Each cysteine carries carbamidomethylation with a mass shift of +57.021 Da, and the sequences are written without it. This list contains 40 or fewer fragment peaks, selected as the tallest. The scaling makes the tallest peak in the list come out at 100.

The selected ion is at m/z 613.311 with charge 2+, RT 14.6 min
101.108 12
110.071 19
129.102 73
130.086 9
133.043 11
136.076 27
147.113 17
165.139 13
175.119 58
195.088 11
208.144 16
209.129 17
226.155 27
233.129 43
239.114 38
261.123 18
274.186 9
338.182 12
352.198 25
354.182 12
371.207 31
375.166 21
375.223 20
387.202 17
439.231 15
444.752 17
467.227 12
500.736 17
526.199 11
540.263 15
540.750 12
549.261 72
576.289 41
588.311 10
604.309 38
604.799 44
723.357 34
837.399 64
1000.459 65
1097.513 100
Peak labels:
- a1, 101.11
- immonium H, 110.07
- immonium Y, 136.08
- y1, 175.12
- b2-H2O, 208.14
- b2-NH3, 209.13
- b2, 226.16
- int PY-CO, 233.13
- int HT, 239.11
- int PY, 261.12
- y2, 338.18
- b3-H2O, 371.21
- int PYN, 375.17
- y3, 439.23
- y7(2+), 500.74
- y8-NH3(2+), 540.75
- y8(2+), 549.26
- y4, 576.29
- precursor-H2O(2+), 604.31
- precursor-NH3(2+), 604.80
- y5, 723.36
- y6, 837.40
- y7, 1000.46
- y8, 1097.51
First choice: KPYNFHTYR, 99%
Mods: none
Explained intensity: 75%
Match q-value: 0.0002
Protein's organism: Salmo salar
Neutral mass: 1224.607 Da

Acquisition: The sample was prepared from Salmo salar. Sample details: material: blood serum. Digested with trypsin. The spectra come from Q Exactive, and fragmentation was by HCD.